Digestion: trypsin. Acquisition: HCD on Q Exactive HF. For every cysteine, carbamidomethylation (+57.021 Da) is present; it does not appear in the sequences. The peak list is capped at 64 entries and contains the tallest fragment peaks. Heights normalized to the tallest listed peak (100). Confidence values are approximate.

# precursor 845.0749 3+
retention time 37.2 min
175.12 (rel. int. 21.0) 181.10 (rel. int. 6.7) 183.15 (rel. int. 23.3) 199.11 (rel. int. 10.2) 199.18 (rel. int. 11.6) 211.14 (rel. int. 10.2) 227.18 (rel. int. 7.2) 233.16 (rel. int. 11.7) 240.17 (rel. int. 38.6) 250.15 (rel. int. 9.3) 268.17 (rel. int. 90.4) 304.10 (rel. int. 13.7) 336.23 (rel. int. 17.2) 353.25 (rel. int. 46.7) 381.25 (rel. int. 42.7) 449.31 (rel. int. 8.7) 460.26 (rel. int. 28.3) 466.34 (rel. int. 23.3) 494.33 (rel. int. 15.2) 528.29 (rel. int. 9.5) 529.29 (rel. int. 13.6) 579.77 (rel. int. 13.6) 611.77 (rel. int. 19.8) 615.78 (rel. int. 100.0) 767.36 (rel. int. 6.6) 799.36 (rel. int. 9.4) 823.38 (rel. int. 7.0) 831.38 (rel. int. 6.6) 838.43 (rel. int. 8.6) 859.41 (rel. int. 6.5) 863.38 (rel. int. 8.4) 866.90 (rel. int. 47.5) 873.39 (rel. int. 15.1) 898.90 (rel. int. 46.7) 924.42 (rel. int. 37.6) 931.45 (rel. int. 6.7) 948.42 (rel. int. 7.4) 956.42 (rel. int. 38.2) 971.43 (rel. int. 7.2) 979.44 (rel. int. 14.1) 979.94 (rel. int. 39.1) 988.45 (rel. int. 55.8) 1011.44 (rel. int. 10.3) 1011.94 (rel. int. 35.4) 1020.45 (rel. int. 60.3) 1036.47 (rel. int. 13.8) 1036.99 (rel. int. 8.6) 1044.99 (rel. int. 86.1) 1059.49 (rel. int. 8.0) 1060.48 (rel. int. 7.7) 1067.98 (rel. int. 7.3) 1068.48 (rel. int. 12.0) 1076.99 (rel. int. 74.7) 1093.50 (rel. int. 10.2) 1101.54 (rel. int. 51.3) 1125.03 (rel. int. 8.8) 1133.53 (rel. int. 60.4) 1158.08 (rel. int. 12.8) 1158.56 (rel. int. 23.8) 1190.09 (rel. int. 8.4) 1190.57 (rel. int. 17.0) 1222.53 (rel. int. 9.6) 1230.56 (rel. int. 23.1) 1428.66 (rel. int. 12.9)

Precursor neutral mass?
Neutral mass: 2532.203 Da; formula: (m/z − 1.00728) × 3.

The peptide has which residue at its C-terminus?
R, that is, arginine.

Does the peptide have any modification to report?
Yes, the peptide is modified: oxidation on M14.

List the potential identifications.
#1 GPILLQDAQFLDEM[+15.9949]SHFDRER	99%

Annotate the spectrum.
175.12 y1, 460.26 y3, 1222.53 y9, 611.77 y9^2, 799.36 y12^2, 863.38 y13^2, 898.90 y14^2, 956.42 y15^2, 1020.45 y16^2, 1076.99 y17^2, 1133.53 y18^2, 268.17 b3, 381.25 b4, 494.33 b5, 579.77 y9-CH4SO^2, 831.38 y13-CH4SO^2, 866.90 y14-CH4SO^2, 924.42 y15-CH4SO^2, 988.45 y16-CH4SO^2, 1011.44 y16-H2O^2, 1011.94 y16-NH3^2, 1044.99 y17-CH4SO^2, 1067.98 y17-H2O^2, 1068.48 y17-NH3^2, 1101.54 y18-CH4SO^2, 1125.03 y18-NH3^2, 250.15 b3-H2O, 240.17 a3, 353.25 a4, 466.34 a5, 183.15 int(PI-CO), 199.18 int(IL-CO), 211.14 int(PI), 227.18 int(IL)

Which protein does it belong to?
Catalase (pdam_00001882, A0A3M6TQ00, Pocillopora damicornis), residues 68 to 88 (other genes whose proteins hold it: 1).

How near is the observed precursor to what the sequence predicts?
Theoretical m/z = 845.0762, thus error = -1.5 ppm.

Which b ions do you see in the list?
b3, b4 and b5.

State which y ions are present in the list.
y1, y3, y9, y12, y13, y14, y15, y16, y17 and y18.